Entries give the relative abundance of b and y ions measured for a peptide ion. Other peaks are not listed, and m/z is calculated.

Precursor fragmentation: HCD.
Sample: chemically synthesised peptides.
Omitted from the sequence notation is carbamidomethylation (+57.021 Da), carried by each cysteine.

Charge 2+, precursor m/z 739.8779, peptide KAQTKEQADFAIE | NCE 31
148.060 23 y1
200.139 9 b2
261.145 43 y2
328.198 12 b3
429.246 9 b4
443.243 6 b8^2
479.250 5 y4
500.757 24 b9^2
557.341 7 b5
574.291 32 b10^2
609.809 100 b11^2
666.351 41 b12^2
686.383 6 b6
814.442 10 b7
885.479 14 b8
1000.506 13 b9
1147.574 11 b10
1218.611 36 b11

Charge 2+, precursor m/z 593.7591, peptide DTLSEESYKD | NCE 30
134.045 4 y1
217.082 45 b2
262.140 24 y2
330.166 7 b3
417.198 6 b4
425.203 9 y3
485.722 9 y8^2
512.235 15 y4
546.241 2 b5
641.278 15 y5
770.320 24 y6
857.352 100 y7
970.436 49 y8

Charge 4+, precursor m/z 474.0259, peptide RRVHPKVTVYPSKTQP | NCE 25
116.071 28 y1
275.172 2 b4^2
325.538 3 b8^3
329.182 47 y6^2
358.561 13 b9^3
410.714 20 y7^2
412.916 37 b10^3
437.280 12 b7^2
445.267 11 b11^3
474.277 100 b12^3
487.804 7 b8^2
537.338 50 b9^2
550.658 4 b14^3
560.304 21 y5
593.344 31 b15^3
618.870 62 b10^2
657.357 100 y6
820.420 12 y7

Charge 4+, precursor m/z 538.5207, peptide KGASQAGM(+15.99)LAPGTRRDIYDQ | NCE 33
147.076 46 y1
186.124 1 b2
236.629 4 b5^2
257.161 3 b3
262.103 5 y2
272.148 10 b6^2
300.659 13 b7^2
344.193 3 b4
374.176 14 b8^2
407.539 1 y10^3
472.251 23 b5
533.767 1 y8^2
543.289 6 b6
562.278 2 y9^2
600.310 34 b7
603.297 3 y16^3
610.805 100 y10^2
646.323 39 y11^2
669.002 3 b19^3
671.848 2 b14^2
702.865 52 y12^2
747.345 16 b8
776.383 12 y13^2
804.894 12 y14^2
840.412 4 y15^2
860.429 5 b9
931.467 1 b10

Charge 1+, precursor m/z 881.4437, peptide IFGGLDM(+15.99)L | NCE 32
261.160 39 b2
279.137 100 y2
318.181 13 b3
375.203 95 b4
394.164 96 y3
488.287 12 b5
507.248 17 y4
564.270 12 y5
621.291 43 y6
750.349 20 b7
768.360 28 y7